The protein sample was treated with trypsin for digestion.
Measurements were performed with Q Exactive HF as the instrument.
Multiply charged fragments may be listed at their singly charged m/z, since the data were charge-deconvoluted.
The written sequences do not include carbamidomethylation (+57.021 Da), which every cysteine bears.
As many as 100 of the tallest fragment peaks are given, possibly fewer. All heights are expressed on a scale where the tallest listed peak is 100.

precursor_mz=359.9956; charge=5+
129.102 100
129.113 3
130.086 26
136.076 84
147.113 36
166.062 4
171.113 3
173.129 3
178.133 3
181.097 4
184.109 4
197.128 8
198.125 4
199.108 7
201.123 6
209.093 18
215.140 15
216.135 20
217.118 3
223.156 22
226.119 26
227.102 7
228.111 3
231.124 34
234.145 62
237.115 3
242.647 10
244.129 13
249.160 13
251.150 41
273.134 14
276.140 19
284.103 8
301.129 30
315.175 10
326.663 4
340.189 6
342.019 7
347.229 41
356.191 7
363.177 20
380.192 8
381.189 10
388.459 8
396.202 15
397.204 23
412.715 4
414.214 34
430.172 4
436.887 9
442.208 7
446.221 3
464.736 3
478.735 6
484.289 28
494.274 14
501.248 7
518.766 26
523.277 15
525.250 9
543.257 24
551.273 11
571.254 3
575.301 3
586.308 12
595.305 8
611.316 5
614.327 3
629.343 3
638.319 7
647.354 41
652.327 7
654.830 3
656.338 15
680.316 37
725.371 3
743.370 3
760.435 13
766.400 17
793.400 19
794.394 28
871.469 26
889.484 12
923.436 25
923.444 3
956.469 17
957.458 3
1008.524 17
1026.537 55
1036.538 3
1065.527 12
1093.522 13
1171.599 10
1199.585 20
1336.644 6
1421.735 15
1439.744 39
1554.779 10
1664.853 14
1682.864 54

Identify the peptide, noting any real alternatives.
IDKHLYHELYHLSK
ID confidence: 99%
Other candidates: n/a

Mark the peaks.
129.10 -> y1-H2O, 130.09 -> y1-NH3, 136.08 -> imm(Y), 147.11 -> y1, 201.12 -> a2, 216.14 -> y2-H2O, 217.12 -> y2-NH3, 223.16 -> HL-CO internal, 234.15 -> y2, 242.65 -> y4 2+, 244.13 -> DK internal, 251.15 -> HL internal, 273.13 -> YH-CO internal, 301.13 -> YH internal, 315.18 -> y5-H2O 2+, 340.19 -> b3-NH3, 347.23 -> y3, 380.19 -> HEL internal, 381.19 -> DKH internal, 397.20 -> y9 3+, 414.21 -> HLY internal, 430.17 -> YHE internal, 484.29 -> y4, 494.27 -> b4, 501.25 -> YHLS internal, 518.77 -> b8 2+, 523.28 -> y12 3+, 543.26 -> LYHE internal, 551.27 -> HLYH internal, 575.30 -> b9 2+, 595.31 -> y9 2+, 629.34 -> y5-H2O, 647.35 -> y5, 725.37 -> b11 2+, 760.44 -> y6, 871.47 -> y7-H2O, 889.48 -> y7, 1008.52 -> y8-H2O, 1026.54 -> y8, 1171.60 -> y9-H2O, 1421.74 -> y11-H2O, 1439.74 -> y11, 1664.85 -> y13-H2O, 1682.86 -> y13

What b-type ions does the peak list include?
b4, b8, b9 and b11.